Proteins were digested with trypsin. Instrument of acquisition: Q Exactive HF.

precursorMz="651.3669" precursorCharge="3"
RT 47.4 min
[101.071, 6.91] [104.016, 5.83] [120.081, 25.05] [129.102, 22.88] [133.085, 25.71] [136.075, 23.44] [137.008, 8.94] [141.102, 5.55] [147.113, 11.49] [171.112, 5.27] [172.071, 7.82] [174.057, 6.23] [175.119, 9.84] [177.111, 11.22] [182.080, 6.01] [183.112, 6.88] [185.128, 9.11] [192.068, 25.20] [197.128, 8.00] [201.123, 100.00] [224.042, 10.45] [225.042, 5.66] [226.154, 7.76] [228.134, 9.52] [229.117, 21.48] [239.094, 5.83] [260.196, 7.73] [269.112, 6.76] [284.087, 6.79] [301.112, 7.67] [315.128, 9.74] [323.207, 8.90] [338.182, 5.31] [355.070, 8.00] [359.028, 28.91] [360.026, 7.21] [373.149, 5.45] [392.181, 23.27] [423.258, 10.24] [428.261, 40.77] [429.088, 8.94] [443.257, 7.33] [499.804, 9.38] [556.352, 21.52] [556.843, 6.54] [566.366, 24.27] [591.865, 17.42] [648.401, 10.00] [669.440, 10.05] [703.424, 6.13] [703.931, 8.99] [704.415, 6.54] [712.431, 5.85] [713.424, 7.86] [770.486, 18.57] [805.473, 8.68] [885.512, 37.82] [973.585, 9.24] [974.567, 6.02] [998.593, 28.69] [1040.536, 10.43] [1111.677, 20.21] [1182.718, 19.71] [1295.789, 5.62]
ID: DLNGEQLALIDTIKPGVR - near certain, 99%
Mods: none | Chemical formula: C85H146N24O28 | Theoretical neutral mass: 1951.0738 Da | Error: +2.6 ppm | Share of listed intensity explained: 53%
Peak annotations: 175.12 y1; 428.26 y4; 556.35 y5; 669.44 y6; 770.49 y7; 885.51 y8; 443.26 y8^2; 998.59 y9; 499.80 y9^2; 1111.68 y10; 1182.72 y11; 591.87 y11^2; 1295.79 y12; 648.40 y12^2; 712.43 y13^2; 805.47 y15^2; 229.12 b2; 703.42 y13-H2O^2; 201.12 a2; 172.07 int(NG); 185.13 int(LA); 226.15 int(KP); 228.13 int(LN); 301.11 int(NGE); 315.13 int(GEQ); 101.07 Imm-Q; 703.93 y13-H2O^2 13C